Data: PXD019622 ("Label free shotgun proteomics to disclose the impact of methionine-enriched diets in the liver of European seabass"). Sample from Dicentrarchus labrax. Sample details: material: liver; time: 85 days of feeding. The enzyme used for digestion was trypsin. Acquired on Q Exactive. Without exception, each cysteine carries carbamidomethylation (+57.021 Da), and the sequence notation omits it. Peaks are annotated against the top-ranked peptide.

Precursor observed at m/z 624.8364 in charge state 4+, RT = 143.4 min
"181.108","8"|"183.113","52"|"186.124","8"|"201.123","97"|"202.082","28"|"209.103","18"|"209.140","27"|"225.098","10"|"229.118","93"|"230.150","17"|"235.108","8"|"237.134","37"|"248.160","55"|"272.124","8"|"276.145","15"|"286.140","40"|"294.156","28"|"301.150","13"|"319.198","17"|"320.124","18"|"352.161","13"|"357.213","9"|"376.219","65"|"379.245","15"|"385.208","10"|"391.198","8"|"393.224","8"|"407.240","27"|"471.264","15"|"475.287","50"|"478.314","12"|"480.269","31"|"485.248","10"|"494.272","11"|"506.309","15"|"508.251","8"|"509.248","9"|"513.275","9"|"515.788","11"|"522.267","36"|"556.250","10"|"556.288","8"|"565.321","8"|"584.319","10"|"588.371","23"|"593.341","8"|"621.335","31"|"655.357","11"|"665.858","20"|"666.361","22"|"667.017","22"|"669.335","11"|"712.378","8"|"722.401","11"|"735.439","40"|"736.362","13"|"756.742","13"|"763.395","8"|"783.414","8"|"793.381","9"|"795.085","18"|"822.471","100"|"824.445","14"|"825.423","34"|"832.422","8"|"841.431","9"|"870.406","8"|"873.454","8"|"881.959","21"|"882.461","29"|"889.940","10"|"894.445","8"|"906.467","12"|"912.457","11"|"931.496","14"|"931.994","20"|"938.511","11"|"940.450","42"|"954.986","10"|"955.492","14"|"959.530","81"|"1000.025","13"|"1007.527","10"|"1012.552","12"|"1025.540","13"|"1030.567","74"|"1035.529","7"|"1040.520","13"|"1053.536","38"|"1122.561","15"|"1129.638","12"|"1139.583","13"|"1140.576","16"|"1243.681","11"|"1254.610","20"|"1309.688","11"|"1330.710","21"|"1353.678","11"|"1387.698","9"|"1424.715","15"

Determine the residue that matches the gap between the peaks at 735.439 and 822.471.
The interval measures 87.032 and matches serine (S), residue mass 87.032.

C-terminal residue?
Lysine, written K.

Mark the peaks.
int(AH-28) 181.108, a2 201.123, int(SN) 202.082, int(AH) 209.103, int(VH-28) 209.140, int(HS) 225.098, b2 229.118, y2-18 230.150, int(SF) 235.108, int(VH) 237.134, y2 248.160, int(VDG) 272.124, int(DLG) 286.140, int(GVH) 294.156, int(SNV) 301.150, y3 319.198, int(DGF) 320.124, int(HVD) 352.161, y4 376.219, int(DLGV) 385.208, int(GVHV) 393.224, int(LGVH) 407.240, y9-18^2+ 471.264, y5 475.287, y9^2+ 480.269, int(HSFI) 485.248, y10^2+ 515.788, y11^2+ 565.321, y6 588.371, y18^3+ 621.335, y13^2+ 665.858, y13^2+ isotope 666.361, y19^3+ 667.017, y14^2+ 722.401, y7 735.439, y22^3+ 756.742, y23^3+ 795.085, y8 822.471, y16^2+ 824.445, y17-17^2+ 873.454, y17^2+ 881.959, y17^2+ isotope 882.461, b9 906.467, y18^2+ 931.496, y18^2+ isotope 931.994, b18^2+ 954.986, b18^2+ isotope 955.492, y9 959.530, y19^2+ 1000.025, y10-18 1012.552, a10 1025.540, y10 1030.567, b10-18 1035.529, b10 1053.536, y11 1129.638, y12 1243.681, y13 1330.710

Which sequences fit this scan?
IDLGVHVDGFISNVAHSFIVGATK
Conf.: 99%
Lower-ranked matches: none

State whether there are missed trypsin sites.
The peptide contains none.

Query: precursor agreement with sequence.
By calculation the m/z is 624.8366, which means an error of -0.3 ppm.

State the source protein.
Proliferation-associated 2G4, b (A0A8C4EVF4), residues 96 to 119; it is shared, with other genes numbering 1.